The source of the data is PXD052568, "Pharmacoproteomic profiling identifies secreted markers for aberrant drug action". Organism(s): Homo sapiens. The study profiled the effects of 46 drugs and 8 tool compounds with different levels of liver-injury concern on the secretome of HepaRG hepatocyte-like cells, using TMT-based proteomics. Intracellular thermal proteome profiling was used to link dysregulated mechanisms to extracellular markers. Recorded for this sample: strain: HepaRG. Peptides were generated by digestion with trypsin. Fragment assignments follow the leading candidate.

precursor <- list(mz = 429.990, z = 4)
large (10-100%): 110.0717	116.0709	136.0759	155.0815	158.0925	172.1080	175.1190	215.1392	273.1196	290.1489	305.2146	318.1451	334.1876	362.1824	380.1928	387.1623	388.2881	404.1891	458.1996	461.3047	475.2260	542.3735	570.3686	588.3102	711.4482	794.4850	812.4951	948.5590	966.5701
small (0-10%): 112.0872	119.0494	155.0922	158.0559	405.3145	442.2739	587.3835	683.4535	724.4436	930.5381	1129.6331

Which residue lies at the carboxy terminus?
Residue: arginine (R).

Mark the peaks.
475.2260 -> y4, 110.0717 -> immonium H, 136.0759 -> immonium Y, 175.1190 -> y1, 305.2146 -> tag ion, 404.1891 -> y3, 794.4850 -> b4-H2O, 362.1824 -> b3-H2O, 380.1928 -> b3, 570.3686 -> int(HK[TMTpro]), 812.4951 -> b4, 155.0815 -> int(PG), 290.1489 -> y2, 387.1623 -> y3-NH3, 318.1451 -> int(PGY), 158.0925 -> y1-NH3, 273.1196 -> y2-NH3, 948.5590 -> b6-H2O, 588.3102 -> y5, 215.1392 -> a2, 542.3735 -> int(HK[TMTpro]-CO), 458.1996 -> y4-NH3, 966.5701 -> b6, 724.4436 -> int(HK[TMTpro]PG), 112.0872 -> immonium R-NH3, 587.3835 -> int(K[TMTpro]PG), 1129.6331 -> b7, 683.4535 -> int(IHK[TMTpro])

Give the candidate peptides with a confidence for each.
EIHK[TMTpro]PGYLANDR (near certain, 99%)

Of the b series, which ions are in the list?
b3, b4, b6 and b7.

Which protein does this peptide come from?
Radixin (RDX, P35241), residues 140 to 151.